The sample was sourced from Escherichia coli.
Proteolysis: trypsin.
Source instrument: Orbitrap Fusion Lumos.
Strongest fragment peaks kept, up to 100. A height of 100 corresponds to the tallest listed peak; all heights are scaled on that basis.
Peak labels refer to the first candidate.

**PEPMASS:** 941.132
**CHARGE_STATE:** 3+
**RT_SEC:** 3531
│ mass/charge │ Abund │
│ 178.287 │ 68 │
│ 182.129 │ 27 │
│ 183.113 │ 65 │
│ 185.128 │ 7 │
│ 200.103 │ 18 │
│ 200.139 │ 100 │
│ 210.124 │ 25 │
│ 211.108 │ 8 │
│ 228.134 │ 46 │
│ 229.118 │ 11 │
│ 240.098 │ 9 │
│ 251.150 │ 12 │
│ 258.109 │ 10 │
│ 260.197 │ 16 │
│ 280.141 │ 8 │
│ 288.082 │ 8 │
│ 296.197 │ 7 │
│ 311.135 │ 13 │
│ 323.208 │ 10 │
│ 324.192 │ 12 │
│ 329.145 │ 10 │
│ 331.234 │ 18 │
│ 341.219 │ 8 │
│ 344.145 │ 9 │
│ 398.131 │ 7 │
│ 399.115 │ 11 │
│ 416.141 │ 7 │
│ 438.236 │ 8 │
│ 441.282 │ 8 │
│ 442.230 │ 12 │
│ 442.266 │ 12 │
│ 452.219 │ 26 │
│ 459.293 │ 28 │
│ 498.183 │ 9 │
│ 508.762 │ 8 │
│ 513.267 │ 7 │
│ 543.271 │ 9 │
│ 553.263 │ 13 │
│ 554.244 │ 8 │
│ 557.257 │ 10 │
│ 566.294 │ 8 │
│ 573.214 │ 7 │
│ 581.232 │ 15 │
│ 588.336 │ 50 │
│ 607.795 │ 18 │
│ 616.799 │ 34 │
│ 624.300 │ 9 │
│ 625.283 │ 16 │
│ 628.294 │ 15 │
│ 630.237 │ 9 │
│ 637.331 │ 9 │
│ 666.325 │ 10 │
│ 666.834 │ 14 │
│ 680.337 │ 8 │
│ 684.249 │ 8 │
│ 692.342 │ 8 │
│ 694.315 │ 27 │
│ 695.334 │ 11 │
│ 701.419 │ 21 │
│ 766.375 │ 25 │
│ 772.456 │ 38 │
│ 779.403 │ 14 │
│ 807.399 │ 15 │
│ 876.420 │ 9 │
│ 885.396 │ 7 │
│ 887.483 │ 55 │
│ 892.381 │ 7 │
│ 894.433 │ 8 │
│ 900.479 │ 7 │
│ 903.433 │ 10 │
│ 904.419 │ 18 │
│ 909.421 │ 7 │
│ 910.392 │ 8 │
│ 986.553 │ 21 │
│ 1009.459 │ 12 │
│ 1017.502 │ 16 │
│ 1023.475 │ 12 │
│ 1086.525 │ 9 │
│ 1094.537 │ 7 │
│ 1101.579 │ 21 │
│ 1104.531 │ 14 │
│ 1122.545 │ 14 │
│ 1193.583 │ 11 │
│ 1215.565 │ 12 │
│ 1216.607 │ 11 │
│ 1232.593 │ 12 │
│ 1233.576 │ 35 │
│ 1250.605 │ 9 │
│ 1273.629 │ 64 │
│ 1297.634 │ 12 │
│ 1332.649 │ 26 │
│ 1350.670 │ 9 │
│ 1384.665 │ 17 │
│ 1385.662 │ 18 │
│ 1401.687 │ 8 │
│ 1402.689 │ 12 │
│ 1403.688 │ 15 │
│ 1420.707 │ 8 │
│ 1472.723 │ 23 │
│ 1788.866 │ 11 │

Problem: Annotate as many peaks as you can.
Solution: 260.20 [y2+ +IK]; 331.23 [y3+ +A]; 459.29 [y4+ +Q]; 588.34 [y5+ +E]; 701.42 [y6+ +I]; 772.46 [y7+ +A]; 887.48 [y8+ +D]; 986.55 [y9+ +V]; 1101.58 [y10+ +D]; 1216.61 [y11+ +D]; 1273.63 [y12+ +G]; 1401.69 [y13+ +Q]; 1472.72 [y14+ +A]; 894.43 [y17++ +SEV]; 1297.63 [y25++]; 228.13 [b2+ +QV]; 341.22 [b3+ +I]; 1250.61 [b12+]; 1420.71 [b14+ +VA]; 441.28 [y4-H2O+]; 442.27 [y4-NH3+]; 1384.67 [y13-NH3+]; 692.34 [y13-H2O++]; 210.12 [b2-H2O+]; 211.11 [b2-NH3+]; 323.21 [b3-H2O+]; 324.19 [b3-NH3+]; 438.24 [b4-H2O+]; 553.26 [b5-H2O+]; 554.24 [b5-NH3+]; 624.30 [b6-H2O+]; 625.28 [b6-NH3+]; 695.33 [b7-H2O+]; 766.38 [b8-H2O+]; 903.43 [b9-H2O+]; 904.42 [b9-NH3+]; 452.22 [b9-H2O++]; 1017.50 [b10-NH3+]; 508.76 [b10-H2O++]; 1104.53 [b11-NH3+]; 1232.59 [b12-H2O+]; 1233.58 [b12-NH3+]; 616.80 [b12-H2O++]; 1332.65 [b13-NH3+]; 1402.69 [b14-H2O+]; 1403.69 [b14-NH3+]; 909.42 [b18-H2O++]; 200.14 [a2+]; 185.13 [int(AI)]; 200.10 [int(AQ)]; 229.12 [int(ID)]; 240.10 [int(EQ-H2O)]; 251.15 [int(HL)]; 258.11 [int(EQ)]; 280.14 [int(AAH)]; 288.08 [int(GDD)]; 311.14 [int(EQA-H2O)]; 329.15 [int(EQA)]; 344.15 [int(IDD)]; 416.14 [int(QGDD)]; 442.23 [int(AIEQ)]; 1385.66 [y13-NH3+ isotope]

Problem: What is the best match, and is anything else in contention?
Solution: QVIDDAAAHLSEVAQGDDVDAIEQAIK (99%)